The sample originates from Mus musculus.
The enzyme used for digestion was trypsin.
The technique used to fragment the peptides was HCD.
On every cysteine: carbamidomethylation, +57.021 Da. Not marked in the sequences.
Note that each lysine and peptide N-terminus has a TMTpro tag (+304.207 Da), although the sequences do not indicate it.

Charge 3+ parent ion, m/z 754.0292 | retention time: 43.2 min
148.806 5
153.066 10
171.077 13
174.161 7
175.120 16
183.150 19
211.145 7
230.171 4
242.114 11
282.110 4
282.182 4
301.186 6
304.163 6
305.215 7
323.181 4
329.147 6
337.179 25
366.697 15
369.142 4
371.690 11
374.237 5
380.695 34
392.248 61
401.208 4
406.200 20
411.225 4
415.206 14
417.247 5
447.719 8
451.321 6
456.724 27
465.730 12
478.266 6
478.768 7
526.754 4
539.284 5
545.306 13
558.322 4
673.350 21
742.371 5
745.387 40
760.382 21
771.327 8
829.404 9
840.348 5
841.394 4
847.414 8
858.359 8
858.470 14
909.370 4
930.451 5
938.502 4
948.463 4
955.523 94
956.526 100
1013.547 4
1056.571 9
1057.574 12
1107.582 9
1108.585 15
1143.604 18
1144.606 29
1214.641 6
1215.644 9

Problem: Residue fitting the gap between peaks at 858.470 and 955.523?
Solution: The step is 97.053; proline (P) has residue mass 97.053 and matches it.

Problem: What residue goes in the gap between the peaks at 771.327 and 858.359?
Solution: Here the gap is 87.032, a match for serine (S) with its residue mass of 87.032.

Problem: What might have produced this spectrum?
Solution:
1. SPS(ph)DSSTASTPIAEQIER: 90%
2. S(ph)PSDSSTASTPIAEQIER: 10%
Same sequence; the site is what is uncertain.

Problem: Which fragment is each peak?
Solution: 175.120 y1 | 183.150 internal-PI-28 | 211.145 internal-PI | 282.182 internal-PIA | 304.163 y2 | 305.215 whole tag | 329.147 internal-AEQ | 392.248 b1 | 411.225 internal-PIAE | 417.247 y3 | 478.266 y8^2 | 478.768 y8^2 isotope | 539.284 internal-PIAEQ | 545.306 y4 | 558.322 b3-98 | 673.350 b4-98 | 745.387 y6 | 760.382 b5-98 | 771.327 b4 | 840.348 b5-18 | 847.414 b6-98 | 858.359 b5 | 858.470 y7 | 938.502 y8-17 | 948.463 b7-98 | 955.523 y8 | 956.526 y8 isotope | 1056.571 y9 | 1143.604 y10 | 1214.641 y11

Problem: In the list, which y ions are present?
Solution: y1, y2, y3, y4, y6, y7, y8, y9, y10 and y11.

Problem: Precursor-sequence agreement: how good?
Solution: Against the calculated m/z of 754.0270, the error is +2.9 ppm.

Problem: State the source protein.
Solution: Drebrin (Dbn1, Q9QXS6), residues 385 to 402.

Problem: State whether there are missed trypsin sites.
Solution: Zero missed sites.